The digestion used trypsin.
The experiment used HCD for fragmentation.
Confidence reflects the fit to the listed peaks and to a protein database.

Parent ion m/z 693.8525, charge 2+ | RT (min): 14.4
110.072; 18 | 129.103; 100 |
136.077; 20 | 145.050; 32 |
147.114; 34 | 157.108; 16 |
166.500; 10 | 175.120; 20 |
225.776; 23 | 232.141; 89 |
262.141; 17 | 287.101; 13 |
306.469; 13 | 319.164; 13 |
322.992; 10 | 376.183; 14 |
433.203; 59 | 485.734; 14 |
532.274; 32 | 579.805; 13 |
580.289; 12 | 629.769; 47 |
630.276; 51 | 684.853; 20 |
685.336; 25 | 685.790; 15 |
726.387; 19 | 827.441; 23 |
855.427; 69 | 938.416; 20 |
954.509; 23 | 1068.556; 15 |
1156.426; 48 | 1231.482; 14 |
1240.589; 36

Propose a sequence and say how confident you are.
RQLQAEEVGGGDK (99%)

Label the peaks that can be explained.
129.103 y1-H2O
855.427 b7
433.203 y5
1240.589 b12
147.114 y1
532.274 y6
685.336 p-NH3++
954.509 b8
827.441 a7
684.853 p-H2O++
726.387 b6
262.141 y2
1068.556 b10
376.183 y4
319.164 y3
287.101 int. GGGD

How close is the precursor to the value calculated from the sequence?
The error is +0.4 ppm, given a calculated m/z of 693.8522.

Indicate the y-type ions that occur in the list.
y1, y2, y3, y4, y5 and y6.